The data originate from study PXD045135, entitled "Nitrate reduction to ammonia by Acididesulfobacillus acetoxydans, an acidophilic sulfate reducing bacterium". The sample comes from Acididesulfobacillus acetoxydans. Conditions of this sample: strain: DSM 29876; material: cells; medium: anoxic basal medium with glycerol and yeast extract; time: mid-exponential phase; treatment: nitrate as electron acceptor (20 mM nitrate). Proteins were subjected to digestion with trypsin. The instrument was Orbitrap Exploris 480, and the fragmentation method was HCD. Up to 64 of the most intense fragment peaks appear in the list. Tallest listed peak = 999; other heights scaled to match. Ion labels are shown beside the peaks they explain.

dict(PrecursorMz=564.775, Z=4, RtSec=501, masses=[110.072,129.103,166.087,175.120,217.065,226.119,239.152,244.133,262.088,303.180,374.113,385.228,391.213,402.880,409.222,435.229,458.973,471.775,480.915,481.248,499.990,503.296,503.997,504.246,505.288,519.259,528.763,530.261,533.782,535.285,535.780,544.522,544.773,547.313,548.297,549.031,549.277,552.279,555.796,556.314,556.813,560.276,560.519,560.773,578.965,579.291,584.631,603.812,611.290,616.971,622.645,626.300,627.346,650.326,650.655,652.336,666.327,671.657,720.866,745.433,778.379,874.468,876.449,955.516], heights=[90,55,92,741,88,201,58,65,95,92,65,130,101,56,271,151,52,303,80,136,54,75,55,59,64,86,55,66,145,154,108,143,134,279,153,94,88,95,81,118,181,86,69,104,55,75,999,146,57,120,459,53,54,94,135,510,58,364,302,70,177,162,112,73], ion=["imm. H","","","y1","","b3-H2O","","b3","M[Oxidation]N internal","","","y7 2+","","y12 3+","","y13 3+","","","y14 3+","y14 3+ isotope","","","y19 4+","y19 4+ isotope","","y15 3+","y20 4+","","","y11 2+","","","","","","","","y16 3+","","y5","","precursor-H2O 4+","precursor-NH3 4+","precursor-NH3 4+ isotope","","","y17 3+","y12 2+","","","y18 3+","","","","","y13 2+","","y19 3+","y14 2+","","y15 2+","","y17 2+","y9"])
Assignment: GSVM[Oxidation]NPVDHPHGGGEGRNPIGR (0.99)
Modifications: oxidation on M4
Formula: C92H146N34O31S
Calculated mass: 2255.0614 Da
Explained intensity: 60%
Backbone bonds with an ion: 14 of 21
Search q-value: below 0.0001
Protein: Large ribosomal subunit protein uL2 (rplB, A0A8S0WLR4)
Taxon: Acididesulfobacillus acetoxydans
Precursor neutral mass: 2255.071 Da
Residues whose order the peaks leave open: G1-S2, G14-E15, G16-R17, N18-G21